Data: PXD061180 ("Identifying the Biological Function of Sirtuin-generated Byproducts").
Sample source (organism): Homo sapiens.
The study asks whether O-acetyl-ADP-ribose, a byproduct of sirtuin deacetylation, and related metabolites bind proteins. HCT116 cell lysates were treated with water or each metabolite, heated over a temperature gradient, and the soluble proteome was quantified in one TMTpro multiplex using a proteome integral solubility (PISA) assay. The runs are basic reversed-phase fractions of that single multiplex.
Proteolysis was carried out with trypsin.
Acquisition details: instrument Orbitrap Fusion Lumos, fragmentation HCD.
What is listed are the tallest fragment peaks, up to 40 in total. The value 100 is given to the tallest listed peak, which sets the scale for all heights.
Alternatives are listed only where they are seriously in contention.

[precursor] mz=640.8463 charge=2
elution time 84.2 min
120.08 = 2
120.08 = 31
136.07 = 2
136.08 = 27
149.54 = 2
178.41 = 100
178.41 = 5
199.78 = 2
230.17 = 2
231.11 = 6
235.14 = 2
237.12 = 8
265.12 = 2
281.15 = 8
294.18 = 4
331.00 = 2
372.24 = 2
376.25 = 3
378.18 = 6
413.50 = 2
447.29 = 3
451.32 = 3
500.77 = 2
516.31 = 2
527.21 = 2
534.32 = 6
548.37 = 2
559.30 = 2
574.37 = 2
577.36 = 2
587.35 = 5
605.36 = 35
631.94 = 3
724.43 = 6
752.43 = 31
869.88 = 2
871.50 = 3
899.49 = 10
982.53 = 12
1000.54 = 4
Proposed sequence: [+304.2071]-AASAFFTYV - high
Theoretical neutral mass: 1279.6773 Da
Cleavages seen: 7 of 8
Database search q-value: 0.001
Species: Homo sapiens
Cleavage: one end was not made by the enzyme
Residues the ladder does not order: Y8-V9
Peak assignments: 605.36 (b4), 752.43 (b5), 120.08 (imm F), 136.08 (imm Y), 982.53 (b7-18), 899.49 (b6), 237.12 (TY-28 internal), 281.15 (y2), 534.32 (b3), 724.43 (a5), 587.35 (b4-18), 1000.54 (b7), 871.50 (a6), 376.25 (b1), 447.29 (b2), 577.36 (a4), 265.12 (TY internal), 516.31 (b3-18)